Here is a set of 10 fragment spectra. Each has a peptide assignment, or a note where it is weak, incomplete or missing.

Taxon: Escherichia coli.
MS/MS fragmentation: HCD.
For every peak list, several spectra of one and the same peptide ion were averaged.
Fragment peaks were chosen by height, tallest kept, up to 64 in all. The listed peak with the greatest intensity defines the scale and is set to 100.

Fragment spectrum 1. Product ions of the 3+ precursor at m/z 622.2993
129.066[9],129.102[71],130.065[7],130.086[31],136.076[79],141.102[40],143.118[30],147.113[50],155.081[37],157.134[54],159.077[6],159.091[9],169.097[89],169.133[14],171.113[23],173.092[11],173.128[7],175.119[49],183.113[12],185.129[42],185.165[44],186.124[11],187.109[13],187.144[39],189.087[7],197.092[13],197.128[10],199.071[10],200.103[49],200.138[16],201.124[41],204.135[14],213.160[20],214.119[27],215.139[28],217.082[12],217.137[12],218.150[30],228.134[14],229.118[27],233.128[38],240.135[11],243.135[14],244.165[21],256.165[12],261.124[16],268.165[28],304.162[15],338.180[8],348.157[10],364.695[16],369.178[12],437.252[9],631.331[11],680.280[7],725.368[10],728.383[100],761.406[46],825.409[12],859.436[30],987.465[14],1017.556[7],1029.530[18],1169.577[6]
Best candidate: VNPYSAGM[Oxidation]GLMPGHVYR
Estimated confidence: 0.98
Theoretical neutral mass: 1863.8760 Da
Interpreted peaks: 136.076 Imm-Y, 175.119 y1, 186.124 a2, 197.092 b2-NH3, 214.119 b2, 338.180 y2, 348.157 internal PYS, 364.695 y6 2+, 437.252 y3, 631.331 y5, 728.383 y6, 1029.530 y9, 1169.577 y11-CH4SO

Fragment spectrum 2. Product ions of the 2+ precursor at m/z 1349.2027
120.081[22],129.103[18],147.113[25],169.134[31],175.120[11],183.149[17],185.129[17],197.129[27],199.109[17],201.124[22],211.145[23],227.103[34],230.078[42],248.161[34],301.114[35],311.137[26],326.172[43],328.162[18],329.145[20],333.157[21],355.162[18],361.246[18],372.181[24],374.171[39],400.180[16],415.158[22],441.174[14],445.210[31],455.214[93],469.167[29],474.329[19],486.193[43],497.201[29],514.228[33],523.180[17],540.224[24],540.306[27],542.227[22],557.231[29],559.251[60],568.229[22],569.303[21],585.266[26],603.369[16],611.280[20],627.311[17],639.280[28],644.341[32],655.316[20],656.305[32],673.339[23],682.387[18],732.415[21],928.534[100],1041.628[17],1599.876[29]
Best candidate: VN[Deamidated]NANAALESLPEFANLPVEELITK
Estimated confidence: 0.60
Other possibilities: VNN[Deamidated]ANAALESLPEFANLPVEELITK 0.35; VNNAN[Deamidated]AALESLPEFANLPVEELITK 0.05
Interpreted peaks (first sequence): 120.081 Imm-F, 129.103 y1-H2O, 147.113 y1, 248.161 y2, 301.114 internal N[Deamidated]NA, 311.137 b3-H2O, 326.172 internal PVE, 328.162 internal ANAA, 329.145 b3, 333.157 internal FAN, 361.246 y3, 372.181 internal EEL, 374.171 internal PEF, 400.180 b4, 415.158 internal N[Deamidated]NAN, 445.210 internal PEFA, 455.214 internal PVEE, 474.329 y4, 497.201 b5-NH3, 514.228 b5, 559.251 internal PEFAN, 568.229 b6-NH3, 585.266 b6, 603.369 y5, 639.280 b7-NH3, 656.305 b7, 732.415 y6, 928.534 y8, 1041.628 y9, 1599.876 y14

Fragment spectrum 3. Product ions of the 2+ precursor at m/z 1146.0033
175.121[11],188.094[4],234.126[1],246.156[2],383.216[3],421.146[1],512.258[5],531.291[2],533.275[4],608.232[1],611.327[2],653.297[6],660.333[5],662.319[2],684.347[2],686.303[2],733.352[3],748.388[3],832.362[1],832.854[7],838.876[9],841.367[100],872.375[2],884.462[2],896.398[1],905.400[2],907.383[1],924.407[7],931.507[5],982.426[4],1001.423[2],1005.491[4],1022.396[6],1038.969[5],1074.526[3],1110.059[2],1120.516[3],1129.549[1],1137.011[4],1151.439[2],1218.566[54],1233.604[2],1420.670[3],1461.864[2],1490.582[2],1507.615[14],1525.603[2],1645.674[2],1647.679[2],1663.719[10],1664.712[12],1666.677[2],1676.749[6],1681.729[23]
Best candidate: VDLDGN[Deamidated]PC[Carbamidomethyl]GELDEQHVEHAR
Estimated confidence: 0.99
Theoretical neutral mass: 2289.9920 Da
Interpreted peaks: 175.121 y1, 246.156 y2, 383.216 y3, 512.258 y4, 611.327 y5, 748.388 y6, 838.876 y14 2+, 896.398 y15 2+, 982.426 y17 2+, 1005.491 y8, 1038.969 y18 2+, 1120.516 y9, 1137.011 precursor-H2O 2+, 1233.604 y10, 1525.603 b14-H2O, 1676.749 y14

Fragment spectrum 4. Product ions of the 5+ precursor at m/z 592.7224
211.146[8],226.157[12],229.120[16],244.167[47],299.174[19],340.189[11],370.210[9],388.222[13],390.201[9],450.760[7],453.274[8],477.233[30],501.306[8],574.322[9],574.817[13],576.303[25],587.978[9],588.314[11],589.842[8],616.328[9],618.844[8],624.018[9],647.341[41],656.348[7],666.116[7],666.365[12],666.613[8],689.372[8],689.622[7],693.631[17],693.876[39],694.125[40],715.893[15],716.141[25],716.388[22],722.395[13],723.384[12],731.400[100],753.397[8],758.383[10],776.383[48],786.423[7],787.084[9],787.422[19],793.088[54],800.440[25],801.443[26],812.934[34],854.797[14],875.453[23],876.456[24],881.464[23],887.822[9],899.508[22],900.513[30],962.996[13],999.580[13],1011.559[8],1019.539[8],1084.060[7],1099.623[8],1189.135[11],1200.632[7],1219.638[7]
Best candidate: VAQVGKPLELYHYPADRFVAGFIGSPK
Estimated confidence: 0.99
Theoretical neutral mass: 2958.5756 Da
Interpreted peaks: 226.157 y2-H2O, 244.167 y2, 299.174 b3, 340.189 internal PLE, 370.210 y4-H2O, 388.222 y4, 453.274 internal PLEL, 501.306 y5, 587.978 y16 3+, 588.314 y16 3+ isotope, 589.842 y11 2+, 722.395 y14-H2O 2+, 731.400 y14 2+, 753.397 internal PLELYH, 793.088 y21 3+, 812.934 y15 2+, 854.797 y23 3+, 881.464 y16 2+, 887.822 y24 3+, 962.996 y17 2+, 1019.539 y18 2+, 1084.060 y19 2+, 1189.135 y21 2+

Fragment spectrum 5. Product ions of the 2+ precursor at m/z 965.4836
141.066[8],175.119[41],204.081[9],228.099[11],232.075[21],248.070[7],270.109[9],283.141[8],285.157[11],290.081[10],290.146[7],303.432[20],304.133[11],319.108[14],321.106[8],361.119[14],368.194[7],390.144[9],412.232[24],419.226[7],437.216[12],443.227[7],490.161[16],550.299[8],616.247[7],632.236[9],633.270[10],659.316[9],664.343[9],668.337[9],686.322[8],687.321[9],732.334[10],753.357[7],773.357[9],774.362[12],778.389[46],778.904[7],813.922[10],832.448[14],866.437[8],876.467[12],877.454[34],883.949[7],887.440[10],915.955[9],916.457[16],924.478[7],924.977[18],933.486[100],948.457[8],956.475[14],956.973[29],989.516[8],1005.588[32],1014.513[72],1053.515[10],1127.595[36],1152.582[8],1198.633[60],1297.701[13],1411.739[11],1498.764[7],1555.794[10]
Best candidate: VGM[Oxidation]AGSNVALHVNNLFDR
Estimated confidence: 0.99
Theoretical neutral mass: 1928.9527 Da
Interpreted peaks: 175.119 y1, 285.157 internal NVA, 290.146 y2, 304.133 b3, 368.194 b5-CH4SO, 437.216 y3, 550.299 y4, 616.247 b7-NH3, 633.270 b7, 664.343 y5, 668.337 b8-CH4SO, 732.334 b8, 778.389 y6, 813.922 y15 2+, 877.454 y7, 883.949 y17-CH4SO 2+, 887.440 y16 2+, 915.955 y17 2+, 916.457 b10, 933.486 precursor-CH4SO 2+, 956.475 precursor-H2O 2+, 956.973 precursor-NH3 2+, 989.516 b11-CH4SO, 1014.513 y8, 1053.515 b11, 1127.595 y9, 1152.582 b12, 1198.633 y10, 1297.701 y11, 1411.739 y12, 1498.764 y13, 1555.794 y14

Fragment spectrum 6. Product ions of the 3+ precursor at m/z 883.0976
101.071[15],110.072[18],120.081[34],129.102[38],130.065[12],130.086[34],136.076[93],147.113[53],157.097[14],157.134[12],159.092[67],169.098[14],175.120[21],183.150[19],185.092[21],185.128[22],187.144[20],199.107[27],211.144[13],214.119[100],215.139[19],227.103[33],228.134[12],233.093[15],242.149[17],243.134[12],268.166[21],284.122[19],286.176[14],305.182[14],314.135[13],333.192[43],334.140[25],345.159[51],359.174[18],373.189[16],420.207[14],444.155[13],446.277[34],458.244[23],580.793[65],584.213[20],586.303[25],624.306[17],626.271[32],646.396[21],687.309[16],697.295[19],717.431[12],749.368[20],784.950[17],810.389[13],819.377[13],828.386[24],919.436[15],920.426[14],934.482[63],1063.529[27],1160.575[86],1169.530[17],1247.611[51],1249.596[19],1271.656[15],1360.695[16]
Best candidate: VNMLQ[Deamidated]YSTYSVISPEGC[Carbamidomethyl]ASILWK
Estimated confidence: 0.95
Theoretical neutral mass: 2646.2710 Da
Interpreted peaks: 129.102 y1-H2O, 130.086 y1-NH3, 136.076 Imm-Y, 147.113 y1, 157.097 internal SP-CO, 159.092 Imm-W, 185.092 internal SP, 199.107 internal PE-CO, 214.119 b2, 215.139 internal LQ[Deamidated]-CO, 227.103 internal PE, 243.134 internal LQ[Deamidated], 284.122 internal PEG, 314.135 internal SPE, 333.192 y2, 345.159 b3, 359.174 internal NML, 444.155 internal PEGC[Carbamidomethyl], 446.277 y3, 458.244 b4, 580.793 y10 2+, 624.306 y11 2+, 646.396 y5, 717.431 y6, 819.377 b7-H2O, 920.426 b8-H2O, 934.482 y8, 1063.529 y9, 1160.575 y10, 1247.611 y11, 1360.695 y12

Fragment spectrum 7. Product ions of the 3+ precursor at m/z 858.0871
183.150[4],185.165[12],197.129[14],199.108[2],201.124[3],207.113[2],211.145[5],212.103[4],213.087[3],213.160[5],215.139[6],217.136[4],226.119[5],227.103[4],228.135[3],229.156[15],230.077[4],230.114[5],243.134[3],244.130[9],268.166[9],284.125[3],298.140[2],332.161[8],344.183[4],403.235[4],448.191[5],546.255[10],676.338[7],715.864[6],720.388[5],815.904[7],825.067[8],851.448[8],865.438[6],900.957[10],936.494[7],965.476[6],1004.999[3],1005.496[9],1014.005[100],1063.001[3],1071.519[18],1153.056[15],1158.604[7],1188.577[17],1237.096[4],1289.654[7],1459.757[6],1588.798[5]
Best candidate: VPAYDPEAVAEHAIGMMMTLNRR
Estimated confidence: 0.90
Theoretical neutral mass: 2571.2396 Da
Interpreted peaks: 197.129 b2, 199.108 internal PE-CO, 213.087 internal DP, 215.139 internal TL, 227.103 internal PE, 228.135 internal LN, 268.166 b3, 298.140 internal PEA, 332.161 internal PAY, 546.255 b5, 715.864 y12 2+, 815.904 y14 2+, 825.067 y22 3+, 865.438 y15 2+, 900.957 y16 2+, 965.476 y17 2+, 1004.999 y18-H2O 2+, 1005.496 y18-NH3 2+, 1014.005 y18 2+, 1063.001 y19-NH3 2+, 1071.519 y19 2+, 1153.056 y20 2+, 1188.577 y21 2+, 1237.096 y22 2+

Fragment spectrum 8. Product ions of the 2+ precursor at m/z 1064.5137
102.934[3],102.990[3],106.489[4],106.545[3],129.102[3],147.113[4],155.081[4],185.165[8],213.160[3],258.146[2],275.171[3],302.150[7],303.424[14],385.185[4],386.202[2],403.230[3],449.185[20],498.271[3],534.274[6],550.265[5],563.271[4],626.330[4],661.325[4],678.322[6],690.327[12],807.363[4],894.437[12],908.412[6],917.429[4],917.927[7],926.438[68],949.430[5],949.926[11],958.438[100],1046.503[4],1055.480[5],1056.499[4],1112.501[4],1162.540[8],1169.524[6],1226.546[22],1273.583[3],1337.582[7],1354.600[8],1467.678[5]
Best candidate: VIPGFM[Oxidation]IQGGGFTEQM[Oxidation]QQK
Estimated confidence: 0.99
Theoretical neutral mass: 2127.0129 Da
Interpreted peaks: 129.102 y1-H2O, 147.113 y1, 155.081 internal PG, 185.165 a2, 213.160 b2, 258.146 y2-NH3, 275.171 y2, 302.150 internal PGF, 386.202 y3-NH3, 403.230 y3, 449.185 internal PGFM[Oxidation], 550.265 y4, 678.322 y5, 690.327 internal PGFM[Oxidation]IQ, 807.363 y6, 908.412 y7, 926.438 y17-CH4SO 2+, 949.430 y17-H2O 2+, 949.926 y17-NH3 2+, 958.438 y17 2+, 1055.480 y8, 1056.499 y8 isotope, 1112.501 y9, 1162.540 y11-CH4SO, 1169.524 y10, 1226.546 y11, 1337.582 y12-NH3, 1354.600 y12, 1467.678 y13

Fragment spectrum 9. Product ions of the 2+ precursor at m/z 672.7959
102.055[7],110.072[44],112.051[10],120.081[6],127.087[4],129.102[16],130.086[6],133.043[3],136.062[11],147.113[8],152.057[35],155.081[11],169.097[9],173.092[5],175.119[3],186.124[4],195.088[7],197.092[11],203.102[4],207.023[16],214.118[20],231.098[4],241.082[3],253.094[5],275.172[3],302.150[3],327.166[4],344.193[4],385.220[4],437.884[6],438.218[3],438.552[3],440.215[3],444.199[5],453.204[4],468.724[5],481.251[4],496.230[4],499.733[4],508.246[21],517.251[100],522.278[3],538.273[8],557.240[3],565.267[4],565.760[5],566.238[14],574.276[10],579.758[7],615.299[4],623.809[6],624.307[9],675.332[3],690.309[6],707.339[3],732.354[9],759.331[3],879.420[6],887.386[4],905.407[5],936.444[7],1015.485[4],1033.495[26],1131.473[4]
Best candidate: VNPGFGH[Phospho]GHSQK
Estimated confidence: 0.90
Theoretical neutral mass: 1343.5772 Da
Interpreted peaks: 110.072 Imm-H, 120.081 Imm-F, 129.102 y1-H2O, 130.086 y1-NH3, 147.113 y1, 186.124 a2, 197.092 b2-NH3, 214.118 b2, 275.172 y2, 302.150 internal PGF, 344.193 y3-H2O, 481.251 y4-H2O, 538.273 y5-H2O, 557.240 y10-H2O 2+, 566.238 y10 2+, 623.809 precursor-H3PO4 2+, 624.307 precursor-H3PO4 2+ isotope, 1131.473 y10

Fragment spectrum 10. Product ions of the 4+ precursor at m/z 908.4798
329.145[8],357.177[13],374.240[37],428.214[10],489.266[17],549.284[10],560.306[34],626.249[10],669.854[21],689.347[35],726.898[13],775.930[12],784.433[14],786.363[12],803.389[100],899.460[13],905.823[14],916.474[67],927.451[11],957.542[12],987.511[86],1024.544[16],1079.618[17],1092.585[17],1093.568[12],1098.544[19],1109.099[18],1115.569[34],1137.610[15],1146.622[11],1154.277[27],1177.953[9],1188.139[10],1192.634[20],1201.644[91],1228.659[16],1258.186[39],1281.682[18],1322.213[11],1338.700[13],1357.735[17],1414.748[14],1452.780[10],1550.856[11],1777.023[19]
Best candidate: VAGEALSRPVVSDGLVLIHTSN[Deamidated]GQ[Deamidated]LQALNEADGAVK
Estimated confidence: 0.80
Other possibilities: VAGEALSRPVVSDGLVLIHTSN[Deamidated]GQLQ[Deamidated]ALNEADGAVK 0.20
Interpreted peaks (first sequence): 329.145 internal AGEA, 357.177 b4, 374.240 y4, 428.214 b5, 489.266 y5, 549.284 y11-H2O 2+, 560.306 y6, 669.854 b14 2+, 689.347 y7, 775.930 b16 2+, 784.433 b8, 786.363 y8-NH3, 803.389 y8, 905.823 b27 3+, 916.474 y9, 957.542 b19 2+, 987.511 y10, 1024.544 b30 3+, 1079.618 b11, 1098.544 y11-NH3, 1109.099 b22 2+, 1115.569 y11, 1137.610 b23 2+, 1154.277 y34 3+, 1177.953 y35 3+, 1228.659 y12, 1281.682 b13, 1338.700 b14, 1550.856 b16, 1777.023 b18